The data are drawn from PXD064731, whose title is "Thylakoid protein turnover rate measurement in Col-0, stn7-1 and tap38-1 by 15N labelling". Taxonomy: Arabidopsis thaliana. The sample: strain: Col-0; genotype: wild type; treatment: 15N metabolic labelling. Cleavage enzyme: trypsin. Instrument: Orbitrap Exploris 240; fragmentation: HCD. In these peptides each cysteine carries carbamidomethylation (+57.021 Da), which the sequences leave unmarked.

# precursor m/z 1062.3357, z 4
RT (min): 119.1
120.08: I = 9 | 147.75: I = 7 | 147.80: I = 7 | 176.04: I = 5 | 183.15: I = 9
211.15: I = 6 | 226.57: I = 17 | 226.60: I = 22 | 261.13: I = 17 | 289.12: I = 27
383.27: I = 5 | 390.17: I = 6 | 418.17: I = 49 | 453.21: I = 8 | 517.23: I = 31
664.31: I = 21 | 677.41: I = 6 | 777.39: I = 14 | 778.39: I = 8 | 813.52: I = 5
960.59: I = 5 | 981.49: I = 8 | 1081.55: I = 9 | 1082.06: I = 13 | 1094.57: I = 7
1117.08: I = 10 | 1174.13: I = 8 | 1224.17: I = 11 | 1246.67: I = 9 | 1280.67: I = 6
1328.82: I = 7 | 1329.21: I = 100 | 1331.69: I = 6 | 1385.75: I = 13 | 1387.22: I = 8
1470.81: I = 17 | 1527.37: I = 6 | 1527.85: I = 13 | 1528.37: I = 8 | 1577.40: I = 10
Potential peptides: {"[+27.9949]-M[+15.9949]IEVFLFGIVLGLIPITLAGLFVTAYLQYRRGDQLDF": "tentative, 40%"}
Precursor neutral mass: 4245.314 Da
Annotated peaks:
mz,ion
1329.21,y23²⁺
418.17,b3
517.23,b4
289.12,b2
664.31,b5
1470.81,y26²⁺
261.13,a2
777.39,b6
1385.75,y24²⁺
1082.06,y18²⁺ isotope
1224.17,y21²⁺
1117.08,y19²⁺
120.08,imm(F)
183.15,int(IP-CO)
1081.55,y18²⁺
981.49,b8
778.39,y12-H2O²⁺
1094.57,b9
1527.37,y27²⁺
1280.67,y22²⁺
211.15,int(IP)
390.17,a3
176.04,b1